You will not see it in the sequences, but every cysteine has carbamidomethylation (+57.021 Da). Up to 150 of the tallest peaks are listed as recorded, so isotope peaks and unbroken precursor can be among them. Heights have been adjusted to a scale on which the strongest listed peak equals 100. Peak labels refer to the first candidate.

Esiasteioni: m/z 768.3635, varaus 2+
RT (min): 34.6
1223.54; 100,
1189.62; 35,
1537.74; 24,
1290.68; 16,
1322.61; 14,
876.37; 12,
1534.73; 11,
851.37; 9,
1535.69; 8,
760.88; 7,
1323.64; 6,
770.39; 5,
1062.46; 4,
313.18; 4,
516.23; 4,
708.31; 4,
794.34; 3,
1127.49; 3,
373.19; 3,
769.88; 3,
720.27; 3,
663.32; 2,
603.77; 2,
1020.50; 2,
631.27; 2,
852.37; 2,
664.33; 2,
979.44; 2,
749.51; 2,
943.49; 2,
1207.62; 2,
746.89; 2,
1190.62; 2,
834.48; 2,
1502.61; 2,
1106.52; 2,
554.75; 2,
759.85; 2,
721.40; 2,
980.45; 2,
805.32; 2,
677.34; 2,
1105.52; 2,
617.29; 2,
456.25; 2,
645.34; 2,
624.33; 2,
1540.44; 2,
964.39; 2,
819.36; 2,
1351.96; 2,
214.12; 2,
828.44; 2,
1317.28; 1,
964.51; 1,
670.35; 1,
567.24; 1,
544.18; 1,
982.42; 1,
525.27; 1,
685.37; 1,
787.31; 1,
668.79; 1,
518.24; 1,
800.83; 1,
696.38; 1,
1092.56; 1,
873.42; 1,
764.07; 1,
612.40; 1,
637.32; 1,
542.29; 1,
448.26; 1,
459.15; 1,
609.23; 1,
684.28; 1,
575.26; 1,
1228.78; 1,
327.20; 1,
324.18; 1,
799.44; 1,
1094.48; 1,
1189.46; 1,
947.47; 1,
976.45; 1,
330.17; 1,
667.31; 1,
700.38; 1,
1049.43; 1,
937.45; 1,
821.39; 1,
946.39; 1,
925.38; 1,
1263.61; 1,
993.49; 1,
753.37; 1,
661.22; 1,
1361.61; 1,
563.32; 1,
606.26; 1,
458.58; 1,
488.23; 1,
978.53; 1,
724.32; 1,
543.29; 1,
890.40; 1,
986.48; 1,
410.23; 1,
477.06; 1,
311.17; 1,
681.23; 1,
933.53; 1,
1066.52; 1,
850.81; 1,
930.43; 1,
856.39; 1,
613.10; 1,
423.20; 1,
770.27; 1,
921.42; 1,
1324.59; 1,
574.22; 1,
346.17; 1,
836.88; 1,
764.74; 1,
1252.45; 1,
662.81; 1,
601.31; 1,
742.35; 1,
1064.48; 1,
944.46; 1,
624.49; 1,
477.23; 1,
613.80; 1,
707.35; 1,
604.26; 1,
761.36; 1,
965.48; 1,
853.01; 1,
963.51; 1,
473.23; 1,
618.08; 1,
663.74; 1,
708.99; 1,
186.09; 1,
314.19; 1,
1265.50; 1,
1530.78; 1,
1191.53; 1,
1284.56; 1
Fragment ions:
  1223.54 y10
  1322.61 y11
  851.37 y7
  313.18 b3
  516.23 y4
  708.31 PFQGMF internal
  794.34 y6
  603.77 y10-NH3^2
  1020.50 b9
  852.37 y7 M+1
  979.44 y8
  554.75 y9-H2O^2
  759.85 precursor-NH3^2
  980.45 y8 M+1
  685.37 b6
  873.42 b8
  1361.61 b12
  410.23 b4
  856.39 b8-NH3
  604.26 y10-NH3^2 M+1
  314.19 b3 M+1
Proposed peptide: NVVPFQGMFPEDR
How sure: secure, 99%
Other candidates: none
Modifications: none | Chemical formula: C69H102N18O20S | Backbone bonds with an ion: 9 of 12 | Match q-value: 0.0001 | Source protein: Double-strand-break repair protein rad21 (PDIGIT_LOCUS7648, A0A9W4UGI2) | Location: 525-537 | Neutral mass: 1534.712 Da | Order not fixed by the main ion series: N1-V2, P10-D12

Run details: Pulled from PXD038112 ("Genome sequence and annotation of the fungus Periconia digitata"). organism=Periconia digitata. Proteins were digested with trypsin. Tandem mass spectra were obtained on timsTOF Pro.